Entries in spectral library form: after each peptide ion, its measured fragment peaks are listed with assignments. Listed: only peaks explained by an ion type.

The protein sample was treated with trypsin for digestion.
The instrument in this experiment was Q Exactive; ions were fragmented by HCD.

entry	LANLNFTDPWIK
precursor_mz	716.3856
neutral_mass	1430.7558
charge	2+
> 120.081|22 = immonium F
> 129.102|13 = y1-H2O
> 130.086|11 = y1-NH3
> 147.113|19 = y1
> 157.133|29 = a2
> 159.092|14 = immonium W
> 185.128|41 = b2
> 186.087|12 = internal AN
> 200.139|31 = internal NL-CO
> 228.134|24 = internal NL
> 260.196|10 = y2
> 284.138|8 = internal PW
> 299.171|75 = b3
> 342.177|7 = internal NLN
> 384.261|14 = a4
> 397.220|7 = internal PWI
> 412.253|10 = b4
> 509.272|8 = b5-NH3
> 543.329|100 = y4
> 658.355|13 = y5
> 759.404|36 = y6
> 906.471|33 = y7
> 1003.486|9 = y8-NH3
> 1020.514|65 = y8
> 1133.594|22 = y9
> 1247.650|13 = y10
Match probability: 0.99